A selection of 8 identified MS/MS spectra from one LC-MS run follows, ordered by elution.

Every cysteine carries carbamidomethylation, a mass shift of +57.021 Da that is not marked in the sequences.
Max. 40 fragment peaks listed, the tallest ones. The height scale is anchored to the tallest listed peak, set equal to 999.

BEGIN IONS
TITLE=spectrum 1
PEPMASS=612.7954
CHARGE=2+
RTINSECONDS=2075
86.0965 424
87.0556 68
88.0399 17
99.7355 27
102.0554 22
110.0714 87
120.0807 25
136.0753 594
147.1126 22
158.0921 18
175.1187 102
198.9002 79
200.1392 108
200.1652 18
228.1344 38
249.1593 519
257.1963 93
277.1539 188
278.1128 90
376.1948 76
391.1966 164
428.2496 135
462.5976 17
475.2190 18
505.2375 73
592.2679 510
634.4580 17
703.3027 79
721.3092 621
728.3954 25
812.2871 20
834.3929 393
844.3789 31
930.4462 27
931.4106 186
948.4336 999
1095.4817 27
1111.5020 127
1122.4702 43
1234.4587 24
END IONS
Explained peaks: {"y1": 175.12, "y3": 376.19, "y4": 505.24, "y5": 592.27, "y6": 721.31, "y7": 834.39, "y8": 948.43, "y9": 1111.50, "b2": 277.15, "b3": 391.20, "y1-NH3": 158.09, "y6-H2O": 703.30, "y8-NH3": 931.41, "a2": 249.16, "internal NL-CO": 200.14, "internal NL": 228.13, "internal YN": 278.11, "Imm-L/I": 86.10, "Imm-N": 87.06, "Imm-E": 102.06, "Imm-Y": 136.08}
Ranking:
1. LYNLESENSR (prob. 99%)
Elemental formula: C51H81N15O20; Mass error: -1.6 ppm; Protein: TMF_TATA_bd domain-containing protein (A0A3Q0KU06); Location: 491-500; Taxon: Schistosoma mansoni; Precursor neutral mass: 1223.576 Da

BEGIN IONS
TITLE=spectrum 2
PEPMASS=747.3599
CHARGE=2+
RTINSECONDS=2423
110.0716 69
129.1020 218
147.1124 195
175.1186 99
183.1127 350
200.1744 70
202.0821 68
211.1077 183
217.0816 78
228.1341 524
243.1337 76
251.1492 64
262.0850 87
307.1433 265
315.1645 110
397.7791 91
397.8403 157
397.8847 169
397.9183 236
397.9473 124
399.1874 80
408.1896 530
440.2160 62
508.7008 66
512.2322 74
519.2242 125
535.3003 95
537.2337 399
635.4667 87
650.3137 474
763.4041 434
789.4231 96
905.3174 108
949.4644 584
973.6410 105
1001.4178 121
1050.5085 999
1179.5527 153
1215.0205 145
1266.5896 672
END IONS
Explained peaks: {"y1": 147.11, "y2": 307.14, "y3": 408.19, "y4": 537.23, "y5": 650.31, "y6": 763.40, "y8": 949.46, "y9": 1050.51, "y10": 1179.55, "y11": 1266.59, "b2": 228.13, "b3": 315.16, "y1-H2O": 129.10, "y4-H2O": 519.22, "b2-NH3": 211.11, "internal NS": 202.08, "internal SE": 217.08, "internal EI": 243.13, "internal TC": 262.09}
Ranking:
1. LNSETGEILETCK (prob. 99%)
Elemental formula: C61H104N16O25S; Mass error: -1.8 ppm; Precursor neutral mass: 1492.705 Da

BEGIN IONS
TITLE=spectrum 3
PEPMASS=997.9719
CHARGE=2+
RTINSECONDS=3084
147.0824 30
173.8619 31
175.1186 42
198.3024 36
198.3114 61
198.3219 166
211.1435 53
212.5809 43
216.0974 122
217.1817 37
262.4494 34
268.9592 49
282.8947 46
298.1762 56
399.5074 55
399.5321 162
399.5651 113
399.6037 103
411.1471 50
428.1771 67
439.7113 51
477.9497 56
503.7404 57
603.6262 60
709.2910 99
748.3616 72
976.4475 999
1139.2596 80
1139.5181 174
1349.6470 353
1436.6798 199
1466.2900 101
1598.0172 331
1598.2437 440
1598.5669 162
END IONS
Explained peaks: {"y6": 709.29, "y9": 976.45, "y10": 1139.52, "y12": 1349.65, "y13": 1436.68, "b2": 216.10, "b4-H2O": 428.18, "internal PI": 211.14, "internal LSP": 298.18}
Ranking:
1. TNETLSPIYPGLNSNCSK (prob. 90%)
Elemental formula: C84H135N23O31S; Mass error: -6.1 ppm; Protein: ethanolamine-phosphate cytidylyltransferase (A0A3Q0KQW9); Location: 189-206; Taxon: Schistosoma mansoni; Precursor neutral mass: 1993.929 Da

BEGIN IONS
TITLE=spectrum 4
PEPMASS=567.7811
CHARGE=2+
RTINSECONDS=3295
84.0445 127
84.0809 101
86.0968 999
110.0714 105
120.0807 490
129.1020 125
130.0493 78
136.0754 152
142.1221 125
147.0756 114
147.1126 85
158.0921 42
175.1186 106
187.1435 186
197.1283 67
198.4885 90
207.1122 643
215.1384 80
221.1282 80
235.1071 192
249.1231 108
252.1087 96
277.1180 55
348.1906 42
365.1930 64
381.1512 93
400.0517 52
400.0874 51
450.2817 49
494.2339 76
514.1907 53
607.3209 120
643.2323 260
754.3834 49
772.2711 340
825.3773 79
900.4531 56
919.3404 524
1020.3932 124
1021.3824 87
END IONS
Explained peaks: {"y1": 147.08, "y7": 900.45, "b2": 235.11, "b3": 348.19, "y1-NH3": 130.05, "y2-NH3": 277.12, "a2": 207.11, "internal NH": 252.11, "internal LNH": 365.19, "internal NHE": 381.15, "internal LNHE": 494.23, "Imm-E-H2O": 84.04, "Imm-L/I": 86.10, "Imm-H": 110.07, "Imm-F": 120.08}
Ranking:
1. SFLLNHEFQ (prob. 90%)
Elemental formula: C53H75N13O15; Mass error: -2.6 ppm; Protein: Inosine triphosphate pyrophosphatase (A0A3Q0KGU1); Location: 181-189; Taxon: Schistosoma mansoni; Precursor neutral mass: 1133.548 Da

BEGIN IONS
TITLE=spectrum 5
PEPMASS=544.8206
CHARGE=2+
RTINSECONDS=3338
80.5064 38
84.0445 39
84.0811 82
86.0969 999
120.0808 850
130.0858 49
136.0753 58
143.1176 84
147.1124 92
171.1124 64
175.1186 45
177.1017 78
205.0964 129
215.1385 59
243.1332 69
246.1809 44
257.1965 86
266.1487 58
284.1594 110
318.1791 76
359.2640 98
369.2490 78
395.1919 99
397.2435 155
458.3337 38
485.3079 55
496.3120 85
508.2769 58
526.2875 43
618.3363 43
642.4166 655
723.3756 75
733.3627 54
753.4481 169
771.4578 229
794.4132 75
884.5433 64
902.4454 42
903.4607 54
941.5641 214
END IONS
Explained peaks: {"y1": 147.11, "y2": 246.18, "y3": 359.26, "y4": 458.33, "y6": 642.42, "y7": 771.46, "y8": 884.54, "y9": 941.56, "b2": 205.10, "b3": 318.18, "y1-NH3": 130.09, "y7-H2O": 753.45, "a2": 177.10, "internal GI-CO": 143.12, "internal GI": 171.11, "internal IE-CO": 215.14, "internal IE": 243.13, "internal PSV-H2O": 266.15, "internal PSV": 284.16, "internal PSVL": 397.24, "internal PSVLV": 496.31, "Imm-E-H2O": 84.04, "Imm-K-NH3": 84.08, "Imm-L/I": 86.10, "Imm-F": 120.08}
Ranking:
1. FGIEPSVLVK (prob. 99%)
Elemental formula: C52H85N11O14; Mass error: -1.0 ppm; Protein: Tr-type G domain-containing protein (A0A5K4F8X9); Location: 244-253; Taxon: Schistosoma mansoni; Precursor neutral mass: 1087.627 Da

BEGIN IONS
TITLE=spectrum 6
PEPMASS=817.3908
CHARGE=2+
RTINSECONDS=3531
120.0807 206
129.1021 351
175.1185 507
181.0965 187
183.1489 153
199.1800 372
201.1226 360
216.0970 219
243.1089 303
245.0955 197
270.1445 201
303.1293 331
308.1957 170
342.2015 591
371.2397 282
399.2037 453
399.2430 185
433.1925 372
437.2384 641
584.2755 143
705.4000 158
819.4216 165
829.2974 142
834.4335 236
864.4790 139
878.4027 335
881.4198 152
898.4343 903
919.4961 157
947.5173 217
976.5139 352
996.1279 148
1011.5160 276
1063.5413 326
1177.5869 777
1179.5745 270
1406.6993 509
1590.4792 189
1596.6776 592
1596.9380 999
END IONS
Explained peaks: {"b2": 245.10, "b5": 584.28, "b8": 898.43, "b9": 1011.52, "y3-H2O": 303.13, "b2-CH4SO": 181.10, "b8-CH4SO": 834.43, "b8-NH3": 881.42, "b9-CH4SO": 947.52}
Ranking:
1. M(+15.99)PPLESLNLSTNQSS (prob. 90%)
Elemental formula: C67H112N18O27S; Mass error: +0.3 ppm; Protein: Putative golgi reassembly stacking protein 2 (Grasp2) (A0A3Q0KSK0); Location: 413-427; Taxon: Schistosoma mansoni; Precursor neutral mass: 1632.767 Da

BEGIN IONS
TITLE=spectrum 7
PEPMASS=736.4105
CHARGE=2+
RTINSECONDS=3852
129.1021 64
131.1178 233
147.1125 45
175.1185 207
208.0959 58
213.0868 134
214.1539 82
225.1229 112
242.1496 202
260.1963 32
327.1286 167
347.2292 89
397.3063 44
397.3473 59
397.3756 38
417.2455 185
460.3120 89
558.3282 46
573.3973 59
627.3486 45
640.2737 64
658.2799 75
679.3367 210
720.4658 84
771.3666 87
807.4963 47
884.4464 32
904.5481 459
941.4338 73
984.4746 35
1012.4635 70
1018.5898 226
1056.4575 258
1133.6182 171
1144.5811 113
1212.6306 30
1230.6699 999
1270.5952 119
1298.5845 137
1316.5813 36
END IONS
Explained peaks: {"y1": 147.11, "y2": 260.20, "y3": 347.23, "y4": 460.31, "y5": 573.40, "y6": 720.47, "y7": 807.50, "y8": 904.55, "y9": 1018.59, "y10": 1133.62, "y11": 1230.67, "b2": 242.15, "b11": 1212.63, "y1-H2O": 129.10, "b2-NH3": 225.12, "a2": 214.15, "internal PD": 213.09, "internal PDN": 327.13, "internal PSFIL": 558.33, "internal PDNPSF": 658.28}
Ranking:
1. IQPDNPSFILSLK (prob. 99%)
Elemental formula: C68H110N16O20; Mass error: -1.2 ppm; Protein: AP complex subunit beta (A0A3Q0KED0); Location: 950-962; Taxon: Schistosoma mansoni; Precursor neutral mass: 1470.806 Da

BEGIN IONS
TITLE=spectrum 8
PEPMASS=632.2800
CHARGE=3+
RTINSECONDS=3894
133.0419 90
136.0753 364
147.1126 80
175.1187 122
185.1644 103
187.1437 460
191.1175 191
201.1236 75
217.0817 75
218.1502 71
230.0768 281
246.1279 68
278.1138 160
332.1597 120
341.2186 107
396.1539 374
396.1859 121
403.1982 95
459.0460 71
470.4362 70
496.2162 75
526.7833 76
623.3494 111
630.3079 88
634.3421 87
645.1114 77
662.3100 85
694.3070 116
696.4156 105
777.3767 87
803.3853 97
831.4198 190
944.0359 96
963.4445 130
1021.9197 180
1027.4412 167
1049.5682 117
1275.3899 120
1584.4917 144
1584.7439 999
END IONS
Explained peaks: {"y1": 147.11, "y2": 218.15, "y6": 694.31, "y9": 1027.44, "b4": 496.22, "y2-NH3": 201.12, "y6-CH4SO": 630.31, "y7-CH4SO": 777.38, "y9-CH4SO": 963.44, "a2": 191.12, "Imm-C(cam)": 133.04, "Imm-Y": 136.08}
Ranking:
1. AFYNVCLGEFEEM(+15.99)AAK (prob. 90%)
Elemental formula: C84H123N19O27S2; Mass error: -5.0 ppm; Precursor neutral mass: 1893.818 Da

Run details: The sample was sourced from Schistosoma mansoni. Sample conditions: material: esophageal fragment of adult worm; time: adult, 45 days after mouse infection. The proteins were cleaved with trypsin. The data come from Q Exactive HF.